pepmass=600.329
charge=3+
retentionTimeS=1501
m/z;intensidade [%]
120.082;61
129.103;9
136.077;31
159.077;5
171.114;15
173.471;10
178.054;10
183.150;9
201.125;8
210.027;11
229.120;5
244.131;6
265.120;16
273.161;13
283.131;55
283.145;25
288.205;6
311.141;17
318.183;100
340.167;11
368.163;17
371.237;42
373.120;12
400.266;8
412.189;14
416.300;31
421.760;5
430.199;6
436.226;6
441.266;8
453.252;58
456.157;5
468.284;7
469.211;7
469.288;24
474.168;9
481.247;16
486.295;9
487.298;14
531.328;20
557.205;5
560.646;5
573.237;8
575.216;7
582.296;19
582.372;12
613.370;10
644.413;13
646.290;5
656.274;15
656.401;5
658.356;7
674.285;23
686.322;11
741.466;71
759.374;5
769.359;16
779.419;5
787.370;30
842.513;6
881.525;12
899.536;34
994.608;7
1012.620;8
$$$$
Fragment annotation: 416.300 is y3+ +LRK, 531.328 is y4+ +D, 644.413 is y5+ +I, 741.466 is y6+ +P, 371.237 is y6++, 842.513 is y7+ +T, 421.760 is y7++, 899.536 is y8+ +G, 1012.620 is y9+ +I, 474.168 is b4+, 575.216 is b5+ +T, 674.285 is b6+ +V, 787.370 is b7+ +L, 129.103 is y1-H2O+, 881.525 is y8-H2O+, 441.266 is y8-H2O++, 994.608 is y9-H2O+, 456.157 is b4-H2O+, 557.205 is b5-H2O+, 656.274 is b6-H2O+, 769.359 is b7-H2O+, 171.114 is a2+, 646.290 is a6+, 759.374 is a7+, 373.120 is int PC(cam)D, 573.237 is int PC(cam)DTV, 686.322 is int PC(cam)DTVL
Potential peptides:
1. TPC(cam)DTVLIGTPIDLRK	high
Formula: C78H135N21O25S | Theoretical neutral mass: 1797.9659 Da | Share of listed intensity explained: 40% | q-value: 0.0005 | Measured neutral mass: 1797.965 Da | Order taken from the database: T1-D4, L14-K16

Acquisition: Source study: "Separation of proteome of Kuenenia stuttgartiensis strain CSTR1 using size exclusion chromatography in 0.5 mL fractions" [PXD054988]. The specimen is from Candidatus Kuenenia stuttgartensis. Conditions of this sample: run type: fraction series; strain: CSTR1; material: cell extract; extract: size exclusion fraction F17 (0.5 mL); fraction: F17. The proteins underwent trypsin digestion. Note that the data were acquired on Orbitrap Fusion with HCD fragmentation.